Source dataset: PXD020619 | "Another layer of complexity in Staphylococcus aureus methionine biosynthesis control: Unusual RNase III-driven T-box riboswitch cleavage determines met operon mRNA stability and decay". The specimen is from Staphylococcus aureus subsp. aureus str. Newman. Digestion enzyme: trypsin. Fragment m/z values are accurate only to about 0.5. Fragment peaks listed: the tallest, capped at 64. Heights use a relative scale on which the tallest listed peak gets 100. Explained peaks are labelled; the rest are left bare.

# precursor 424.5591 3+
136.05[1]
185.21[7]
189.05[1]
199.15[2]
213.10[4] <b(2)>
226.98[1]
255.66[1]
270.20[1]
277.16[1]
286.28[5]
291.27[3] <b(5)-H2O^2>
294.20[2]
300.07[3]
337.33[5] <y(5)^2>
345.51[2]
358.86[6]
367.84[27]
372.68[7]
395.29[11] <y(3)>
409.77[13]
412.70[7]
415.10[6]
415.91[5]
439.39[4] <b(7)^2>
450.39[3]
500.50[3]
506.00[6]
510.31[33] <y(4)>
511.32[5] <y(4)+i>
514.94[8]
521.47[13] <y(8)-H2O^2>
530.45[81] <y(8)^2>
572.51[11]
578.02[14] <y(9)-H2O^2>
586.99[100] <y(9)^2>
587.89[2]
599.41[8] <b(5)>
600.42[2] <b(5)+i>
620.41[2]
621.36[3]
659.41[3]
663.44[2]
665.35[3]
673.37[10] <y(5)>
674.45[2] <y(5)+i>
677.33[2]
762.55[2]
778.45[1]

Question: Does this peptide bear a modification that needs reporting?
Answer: No.

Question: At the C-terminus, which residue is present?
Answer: Residue: lysine (K).

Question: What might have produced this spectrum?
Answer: VLRETYDTFK
Chance of being right: 99%
Could also be: -

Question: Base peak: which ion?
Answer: mz=586.99; ion=y(9)^2; description=the last 9 residues (LRETYDTFK), charge 2+

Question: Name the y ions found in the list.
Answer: y3, y4, y5, y8 and y9.